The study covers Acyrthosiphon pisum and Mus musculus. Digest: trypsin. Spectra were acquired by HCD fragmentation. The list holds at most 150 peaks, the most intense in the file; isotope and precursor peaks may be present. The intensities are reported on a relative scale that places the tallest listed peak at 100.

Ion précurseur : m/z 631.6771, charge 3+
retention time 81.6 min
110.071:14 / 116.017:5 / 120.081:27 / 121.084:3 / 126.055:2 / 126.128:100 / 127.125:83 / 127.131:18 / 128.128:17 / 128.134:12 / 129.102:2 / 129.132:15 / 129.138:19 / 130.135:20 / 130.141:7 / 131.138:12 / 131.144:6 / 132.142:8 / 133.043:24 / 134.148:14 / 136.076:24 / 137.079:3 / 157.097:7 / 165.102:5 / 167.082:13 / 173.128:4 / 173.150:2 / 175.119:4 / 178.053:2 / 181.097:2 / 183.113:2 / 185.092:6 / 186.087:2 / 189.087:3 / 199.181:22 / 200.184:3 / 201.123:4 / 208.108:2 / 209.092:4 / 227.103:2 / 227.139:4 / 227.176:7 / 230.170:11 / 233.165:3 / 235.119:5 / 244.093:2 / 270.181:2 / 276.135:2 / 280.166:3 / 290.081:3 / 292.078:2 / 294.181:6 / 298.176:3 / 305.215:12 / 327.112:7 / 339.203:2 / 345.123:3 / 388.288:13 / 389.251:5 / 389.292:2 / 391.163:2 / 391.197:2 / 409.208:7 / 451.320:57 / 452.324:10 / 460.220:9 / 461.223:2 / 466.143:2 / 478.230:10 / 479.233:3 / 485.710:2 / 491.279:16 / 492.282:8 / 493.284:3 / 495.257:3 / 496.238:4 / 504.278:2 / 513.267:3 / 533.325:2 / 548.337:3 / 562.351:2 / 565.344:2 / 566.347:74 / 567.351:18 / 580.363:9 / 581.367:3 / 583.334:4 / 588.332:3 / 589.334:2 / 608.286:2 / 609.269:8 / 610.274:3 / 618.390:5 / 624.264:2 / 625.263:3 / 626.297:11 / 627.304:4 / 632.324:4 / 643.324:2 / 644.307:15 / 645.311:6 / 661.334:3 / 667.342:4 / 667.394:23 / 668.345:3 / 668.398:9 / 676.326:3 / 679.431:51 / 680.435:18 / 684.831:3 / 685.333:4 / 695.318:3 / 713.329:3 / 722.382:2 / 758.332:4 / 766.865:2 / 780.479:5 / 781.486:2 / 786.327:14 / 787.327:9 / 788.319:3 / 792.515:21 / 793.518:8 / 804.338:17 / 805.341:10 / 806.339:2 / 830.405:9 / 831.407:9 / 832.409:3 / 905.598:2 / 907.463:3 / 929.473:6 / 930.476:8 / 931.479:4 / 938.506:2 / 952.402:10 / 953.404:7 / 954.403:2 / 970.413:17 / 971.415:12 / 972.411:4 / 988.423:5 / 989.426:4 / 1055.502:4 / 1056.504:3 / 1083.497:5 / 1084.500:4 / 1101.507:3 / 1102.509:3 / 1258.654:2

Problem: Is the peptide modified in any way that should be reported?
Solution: Yes, modified as follows: carbamidomethylation on C7 and a TMTpro tag on K14.

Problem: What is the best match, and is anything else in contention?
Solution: QPLSSMC(cam)PSIILDK(tmtpro)
ID confidence: 0.99

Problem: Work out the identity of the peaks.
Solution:
reporter ion: 126.13
reporter ion: 127.13
reporter ion: 127.13
reporter ion: 128.13
reporter ion: 128.13
reporter ion: 129.13
reporter ion: 129.14
reporter ion: 130.14
reporter ion: 130.14
reporter ion: 131.14
reporter ion: 131.14
reporter ion: 132.14
immonium C(cam): 133.04
reporter ion: 134.15
PS-CO internal: 157.10
PS-H2O internal: 167.08
LS-CO internal: 173.13
LS-H2O internal: 183.11
PS internal: 185.09
II-CO internal: 199.18
II-CO internal isotope: 200.18
LS internal: 201.12
b(2)-H2O+: 208.11
b(2)-NH3+: 209.09
II internal: 227.18
PLS-H2O internal: 280.17
MC(cam) internal: 292.08
PLS internal: 298.18
whole tag: 305.22
C(cam)PS-H2O internal: 327.11
b(3)+: 339.20
C(cam)PS internal: 345.12
b(4)-NH3+: 409.21
y(1)+: 451.32
y(1)+ isotope: 452.32
SSMC(cam) internal: 466.14
b(5)-H2O+: 495.26
b(5)-NH3+: 496.24
b(5)+: 513.27
y(2)-H2O+: 548.34
y(2)+: 566.35
y(2)+ isotope: 567.35
b(6)-H2O+: 626.30
b(6)-H2O+ isotope: 627.30
b(6)+: 644.31
b(6)+ isotope: 645.31
y(3)+: 679.43
y(3)+ isotope: 680.44
b(7)-H2O+: 786.33
b(7)-H2O+ isotope: 787.33
y(4)+: 792.52
y(4)+ isotope: 793.52
b(7)+: 804.34
b(7)+ isotope: 805.34
b(7)+ 2nd isotope: 806.34
y(5)+: 905.60
b(9)-H2O+: 970.41
b(9)-H2O+ isotope: 971.42
b(9)-H2O+ 2nd isotope: 972.41
b(9)+: 988.42
b(9)+ isotope: 989.43
b(10)-H2O+: 1083.50
b(10)-H2O+ isotope: 1084.50
b(10)+: 1101.51
b(10)+ isotope: 1102.51

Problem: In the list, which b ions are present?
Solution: b3, b5, b6, b7, b9 and b10.

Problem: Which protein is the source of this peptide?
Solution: Glutathione hydrolase 1 proenzyme (Ggt1, Q60928, Mus musculus), residues 447 to 460.

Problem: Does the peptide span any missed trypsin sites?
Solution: None were missed.